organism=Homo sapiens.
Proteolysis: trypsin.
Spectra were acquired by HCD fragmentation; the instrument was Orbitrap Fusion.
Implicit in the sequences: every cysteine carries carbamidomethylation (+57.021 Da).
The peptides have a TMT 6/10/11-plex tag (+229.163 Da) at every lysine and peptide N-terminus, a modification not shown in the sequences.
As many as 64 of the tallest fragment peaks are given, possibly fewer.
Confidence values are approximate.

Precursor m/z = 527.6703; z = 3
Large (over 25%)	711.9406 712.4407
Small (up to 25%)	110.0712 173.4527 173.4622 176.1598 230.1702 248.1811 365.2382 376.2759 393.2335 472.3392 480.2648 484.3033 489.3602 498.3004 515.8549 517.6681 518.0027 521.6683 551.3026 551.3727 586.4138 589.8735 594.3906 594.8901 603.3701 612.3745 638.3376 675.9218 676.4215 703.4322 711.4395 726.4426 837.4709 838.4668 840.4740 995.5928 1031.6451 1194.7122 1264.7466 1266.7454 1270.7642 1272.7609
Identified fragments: 376.2759 [y1], 489.3602 [y2], 586.4138 [y3], 472.3392 [y4++], 515.8549 [y5++], 551.3727 [y6++], 594.8901 [y7++], 393.2335 [b1], 480.2648 [b2], 551.3026 [b3], 638.3376 [b4], 995.5928 [b5], 498.3004 [b5++], 603.3701 [b7++], 365.2382 [a1], 521.6683 [p-H2O+++], 230.1702 [whole tag]
Suggested sequence: YSASKPLK 99%
Modified residues: only the fixed ones; Calculated mass: 1579.9906 Da; Precursor mass error: -1.0 ppm; Intensity explained: 29%; Cleavages seen: 7 of 7; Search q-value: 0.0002